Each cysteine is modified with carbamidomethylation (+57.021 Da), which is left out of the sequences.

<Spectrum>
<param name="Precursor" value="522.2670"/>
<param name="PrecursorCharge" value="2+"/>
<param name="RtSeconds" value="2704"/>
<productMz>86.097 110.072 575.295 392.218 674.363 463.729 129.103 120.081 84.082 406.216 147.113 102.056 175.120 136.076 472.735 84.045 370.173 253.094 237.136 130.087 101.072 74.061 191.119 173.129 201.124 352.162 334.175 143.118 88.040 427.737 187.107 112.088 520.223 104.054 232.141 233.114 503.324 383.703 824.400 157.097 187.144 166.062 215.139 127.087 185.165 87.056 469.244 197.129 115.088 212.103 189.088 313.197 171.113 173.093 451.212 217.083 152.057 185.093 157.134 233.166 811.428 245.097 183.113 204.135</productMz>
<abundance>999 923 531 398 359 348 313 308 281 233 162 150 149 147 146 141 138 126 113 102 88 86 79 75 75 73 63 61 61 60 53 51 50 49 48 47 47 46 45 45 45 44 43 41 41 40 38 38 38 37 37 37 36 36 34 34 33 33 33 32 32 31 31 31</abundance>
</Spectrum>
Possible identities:
1. GVRFDVHDV	near certain
Calculated mass: 1042.5196 Da
Share of listed intensity explained: 46%
Backbone bonds with an ion: 6 of 8
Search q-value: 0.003
Protein: Elongation factor 2 (EEF2, P13639)
Protein positions: 699-707
Organism: Homo sapiens
What each peak is:
88.040,imm. D
110.072,imm. H
112.088,imm. R-NH3
120.081,imm. F
129.103,a2
157.097,b2
233.114,y2
237.136,internal VH
253.094,internal HD
313.197,b3
352.162,y3-H2O
370.173,y3
406.216,b7^2
463.729,b8^2
469.244,y4
575.295,b5
674.363,b6
811.428,b7

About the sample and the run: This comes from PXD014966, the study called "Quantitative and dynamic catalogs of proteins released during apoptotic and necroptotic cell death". Sample origin: Homo sapiens. Sample conditions: treatment: vehicle (DMSO); time: 7 h; method: label-free. The peptides come from proteins digested with trypsin. Fragmentation by HCD.